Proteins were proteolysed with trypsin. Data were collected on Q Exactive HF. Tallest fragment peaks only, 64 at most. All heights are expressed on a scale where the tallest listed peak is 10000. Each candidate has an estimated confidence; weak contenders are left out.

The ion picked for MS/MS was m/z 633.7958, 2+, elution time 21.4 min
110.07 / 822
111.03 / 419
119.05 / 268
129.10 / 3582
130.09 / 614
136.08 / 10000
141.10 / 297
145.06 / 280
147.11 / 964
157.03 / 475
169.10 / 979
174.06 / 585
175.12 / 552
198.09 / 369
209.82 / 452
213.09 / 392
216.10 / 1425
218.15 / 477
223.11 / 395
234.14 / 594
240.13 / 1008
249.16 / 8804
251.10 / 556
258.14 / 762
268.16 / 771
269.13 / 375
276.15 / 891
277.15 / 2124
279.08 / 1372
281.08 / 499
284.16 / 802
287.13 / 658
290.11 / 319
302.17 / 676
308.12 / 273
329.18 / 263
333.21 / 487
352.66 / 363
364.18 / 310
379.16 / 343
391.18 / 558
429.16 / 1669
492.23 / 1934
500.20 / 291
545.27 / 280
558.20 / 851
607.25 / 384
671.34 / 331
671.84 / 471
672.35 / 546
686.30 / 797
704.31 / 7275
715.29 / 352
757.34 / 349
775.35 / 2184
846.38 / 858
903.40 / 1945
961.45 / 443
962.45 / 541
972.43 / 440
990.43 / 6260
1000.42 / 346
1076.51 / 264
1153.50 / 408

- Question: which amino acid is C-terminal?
  Lysine, symbol K.

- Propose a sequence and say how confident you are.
  LYSGAAPDTDEK (confidence 99%)

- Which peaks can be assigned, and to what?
  y1-18 129.10
y1-17 130.09
Imm-Y 136.08
internal AP-28 141.10
internal SG 145.06
y1 147.11
internal AP 169.10
internal SGA-18 198.09
internal PD 213.09
internal SGA 216.10
internal YS-28 223.11
internal AAP 240.13
a2 249.16
internal YS 251.10
y2-18 258.14
y2 276.15
b2 277.15
internal SGAA 287.13
internal YSG-18 290.11
internal YSG 308.12
y6(2+) 352.66
b3 364.18
internal YSGA 379.16
y3 391.18
internal PDTD 429.16
y4 492.23
b6-18 545.27
internal PDTDE 558.20
y5 607.25
y6-18 686.30
y6 704.31
y7-18 757.34
y7 775.35
y8 846.38
y9 903.40
y10-18 972.43
y10 990.43
y11 1153.50

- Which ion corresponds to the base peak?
  That's Imm-Y at m/z 136.08, in other words the immonium ion of tyrosine.

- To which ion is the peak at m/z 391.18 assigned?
  m/z 391.18 = y3; the last 3 residues (DEK), charge 1+.

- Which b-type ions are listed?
  b2 and b3.

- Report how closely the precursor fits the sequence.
  We calculate m/z 633.7961, so the error is -0.4 ppm.